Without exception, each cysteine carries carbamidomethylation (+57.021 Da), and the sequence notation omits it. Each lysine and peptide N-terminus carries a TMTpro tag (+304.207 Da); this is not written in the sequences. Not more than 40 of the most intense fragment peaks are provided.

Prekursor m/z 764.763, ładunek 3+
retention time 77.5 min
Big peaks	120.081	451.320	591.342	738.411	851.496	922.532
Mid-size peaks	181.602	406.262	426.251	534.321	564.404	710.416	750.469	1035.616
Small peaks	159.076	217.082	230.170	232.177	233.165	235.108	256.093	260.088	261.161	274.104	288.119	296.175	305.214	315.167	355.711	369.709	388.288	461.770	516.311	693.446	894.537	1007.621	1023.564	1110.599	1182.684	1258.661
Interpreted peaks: 451.32 -> y1 +K, 564.40 -> y2 +I, 693.45 -> y3 +E, 750.47 -> y4 +G, 1023.56 -> y7 +GDT, 1110.60 -> y8 +S, 406.26 -> b1 +T, 534.32 -> b2 +Q, 591.34 -> b3 +G, 738.41 -> b4 +F, 851.50 -> b5 +L, 922.53 -> b6 +A, 1035.62 -> b7 +L, 1182.68 -> b8 +F, 516.31 -> b2-H2O, 710.42 -> a4, 894.54 -> a6, 1007.62 -> a7, 159.08 -> internal TG, 217.08 -> internal DT, 233.17 -> internal FL-CO, 235.11 -> internal FS, 256.09 -> internal GDT-H2O, 260.09 -> internal SGD, 261.16 -> internal FL, 274.10 -> internal GDT, 288.12 -> internal TGE, 120.08 -> immonium F, 305.21 -> tag ion
Leading candidate: TQGFLALFSGDTGEIK
Reliability: high, 99%
PTMs: only the fixed ones | Molecular formula: C92[13C]14H168N20[15N]4O31 | Bond coverage: 13 of 15 | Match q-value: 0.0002 | Protein: RuvB-like 2 (Ruvbl2, Q9WTM5) | Location: 254-269 | Precursor neutral mass: 2291.267 Da

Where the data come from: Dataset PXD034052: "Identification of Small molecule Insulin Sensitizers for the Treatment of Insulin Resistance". Species sampled: Mus musculus. The sample: multiplex: pooled TMTpro-16plex channels of mixed experimental conditions. enzyme=trypsin. MS/MS on Orbitrap Eclipse, fragmentation by HCD.